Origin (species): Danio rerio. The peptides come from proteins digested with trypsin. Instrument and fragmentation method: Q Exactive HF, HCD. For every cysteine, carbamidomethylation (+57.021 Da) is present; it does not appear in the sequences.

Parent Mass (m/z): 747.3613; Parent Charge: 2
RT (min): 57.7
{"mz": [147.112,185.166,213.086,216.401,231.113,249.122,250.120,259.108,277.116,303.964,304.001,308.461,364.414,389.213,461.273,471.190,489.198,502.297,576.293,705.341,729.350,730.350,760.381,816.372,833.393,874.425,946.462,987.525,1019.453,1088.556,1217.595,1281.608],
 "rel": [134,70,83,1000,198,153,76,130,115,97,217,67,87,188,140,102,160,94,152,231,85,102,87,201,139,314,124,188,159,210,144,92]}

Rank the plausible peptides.
EFETLNEELNQK (prob. 0.99)

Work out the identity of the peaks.
  874.425 y7
  1088.556 y9
  389.213 y3
  489.198 b4-H2O
  249.122 a2
  1217.595 y10
  147.112 y1
  259.108 b2-H2O
  277.116 b2
  502.297 y4
  760.381 y6